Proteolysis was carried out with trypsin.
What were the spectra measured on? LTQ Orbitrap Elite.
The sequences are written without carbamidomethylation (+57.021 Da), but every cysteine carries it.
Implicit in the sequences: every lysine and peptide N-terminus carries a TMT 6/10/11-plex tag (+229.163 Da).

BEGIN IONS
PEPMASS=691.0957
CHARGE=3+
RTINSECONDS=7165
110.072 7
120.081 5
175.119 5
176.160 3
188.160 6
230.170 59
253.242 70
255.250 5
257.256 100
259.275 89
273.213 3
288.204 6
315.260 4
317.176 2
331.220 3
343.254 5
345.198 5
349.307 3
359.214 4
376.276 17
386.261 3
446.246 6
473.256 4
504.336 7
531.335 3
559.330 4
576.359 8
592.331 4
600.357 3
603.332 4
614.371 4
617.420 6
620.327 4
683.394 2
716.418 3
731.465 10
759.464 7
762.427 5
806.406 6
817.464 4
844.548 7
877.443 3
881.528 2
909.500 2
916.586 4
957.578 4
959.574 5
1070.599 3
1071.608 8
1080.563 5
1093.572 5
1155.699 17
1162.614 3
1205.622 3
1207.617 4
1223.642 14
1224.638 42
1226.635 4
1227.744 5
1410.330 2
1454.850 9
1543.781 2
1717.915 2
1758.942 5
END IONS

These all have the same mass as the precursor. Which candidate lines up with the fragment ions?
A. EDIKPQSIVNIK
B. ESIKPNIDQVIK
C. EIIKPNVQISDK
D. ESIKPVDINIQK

D: ESIKPVDINIQK.

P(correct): 99%
Interpreted peaks:
cleaved tag 230.17
a1+ 331.22
b1+ 359.21
y1+ 376.28
b2+ 446.25
y2+ 504.34
a3+ 531.34
b3+ 559.33
b7++ 614.37
y3+ 617.42
y4+ 731.47
y5+ 844.55
b4+ 916.59
y6+ 959.57
y8+ 1155.70
b7+ 1227.74